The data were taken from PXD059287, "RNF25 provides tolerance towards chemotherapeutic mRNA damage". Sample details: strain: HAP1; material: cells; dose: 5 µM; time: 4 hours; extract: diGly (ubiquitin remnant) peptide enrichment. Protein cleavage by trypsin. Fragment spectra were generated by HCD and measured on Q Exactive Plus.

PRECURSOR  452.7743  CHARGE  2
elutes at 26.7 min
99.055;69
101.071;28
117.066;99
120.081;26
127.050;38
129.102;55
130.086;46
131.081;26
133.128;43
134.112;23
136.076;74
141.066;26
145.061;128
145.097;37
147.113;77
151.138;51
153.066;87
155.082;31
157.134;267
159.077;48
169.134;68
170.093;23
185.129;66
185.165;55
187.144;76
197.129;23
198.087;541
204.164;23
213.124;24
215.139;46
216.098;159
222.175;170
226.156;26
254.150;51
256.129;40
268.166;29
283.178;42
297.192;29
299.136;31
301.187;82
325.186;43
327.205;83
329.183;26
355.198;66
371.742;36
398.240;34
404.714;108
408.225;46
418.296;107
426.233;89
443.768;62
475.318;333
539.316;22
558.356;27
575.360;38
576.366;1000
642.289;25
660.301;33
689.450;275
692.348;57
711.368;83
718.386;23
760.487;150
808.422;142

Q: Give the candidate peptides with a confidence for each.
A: GSAITGPVAK[+4.0251] 99%

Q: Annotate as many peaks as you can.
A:
y6	576.366
b3-H2O	198.087
y5	475.318
y7	689.450
internal AI-CO	157.134
y2	222.175
b3	216.098
y8	760.487
b2	145.061
y4	418.296
a2	117.066
a4	301.187
internal IT-CO	187.144
internal PV-CO	169.134
internal TGPV	355.198
internal AI	185.129
prec-H2O++	443.768
y1	151.138
internal GPV	254.150
internal SA	159.077
internal IT	215.139
y1-H2O	133.128
internal GPVA	325.186
internal TGP	256.129
b2-H2O	127.050
y8-H2O++	371.742
internal GP	155.082
internal PVA	268.166
y6-H2O	558.356
b4	329.183
internal SA-H2O	141.066
internal SA-CO	131.081
y1-NH3	134.112
internal PV	197.129
y2-H2O	204.164

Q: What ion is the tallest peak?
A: m/z 576.366: y6, the last 6 residues (TGPVAK), charge 1+.

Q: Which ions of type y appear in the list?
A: y1, y2, y4, y5, y6, y7 and y8.

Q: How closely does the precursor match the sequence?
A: A theoretical m/z of 452.7736 puts the error at +1.4 ppm.